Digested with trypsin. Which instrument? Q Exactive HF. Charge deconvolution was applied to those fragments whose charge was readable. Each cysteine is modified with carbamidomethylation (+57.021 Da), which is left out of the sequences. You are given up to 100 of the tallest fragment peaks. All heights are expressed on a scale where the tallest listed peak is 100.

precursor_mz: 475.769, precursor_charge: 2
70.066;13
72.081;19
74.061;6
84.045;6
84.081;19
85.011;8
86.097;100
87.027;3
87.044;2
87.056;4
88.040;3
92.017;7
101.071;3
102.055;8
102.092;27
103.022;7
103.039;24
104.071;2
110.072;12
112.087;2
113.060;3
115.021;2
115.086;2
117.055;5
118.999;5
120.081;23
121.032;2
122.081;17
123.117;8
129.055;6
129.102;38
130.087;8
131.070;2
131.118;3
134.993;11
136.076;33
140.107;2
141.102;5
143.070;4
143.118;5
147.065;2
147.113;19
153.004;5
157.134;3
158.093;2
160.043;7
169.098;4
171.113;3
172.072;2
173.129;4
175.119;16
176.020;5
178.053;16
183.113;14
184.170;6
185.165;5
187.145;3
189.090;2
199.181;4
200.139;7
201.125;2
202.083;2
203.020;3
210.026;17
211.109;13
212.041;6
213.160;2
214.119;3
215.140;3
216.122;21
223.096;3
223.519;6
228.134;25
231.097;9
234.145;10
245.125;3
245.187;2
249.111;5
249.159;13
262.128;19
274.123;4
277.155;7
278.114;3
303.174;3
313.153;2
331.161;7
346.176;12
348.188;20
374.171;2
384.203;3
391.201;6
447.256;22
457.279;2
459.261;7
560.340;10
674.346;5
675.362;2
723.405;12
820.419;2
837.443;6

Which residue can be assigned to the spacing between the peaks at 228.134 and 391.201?
The step is 163.067; tyrosine (Y) has residue mass 163.063 and matches it.

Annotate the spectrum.
86.097 is imm(L/I), 129.102 is y1-H2O, 136.076 is imm(Y), 228.134 is b2, 447.256 is y4, 348.188 is y3, 72.081 is imm(V), 147.113 is y1, 84.081 is imm(K-NH3), 211.109 is b2-NH3, 723.405 is y6, 234.145 is y2, 560.340 is y5, 130.087 is y1-NH3, 331.161 is y3-NH3, 200.139 is a2, 391.201 is b3, 837.443 is y7, 87.056 is imm(N), 820.419 is y7-NH3, 374.171 is b3-NH3

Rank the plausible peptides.
LNYLVNSK - 99%

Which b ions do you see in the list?
b2 and b3.

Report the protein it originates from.
Exocyst complex component SEC5 (SEC5, P89102, Saccharomyces cerevisiae), residues 102 to 109.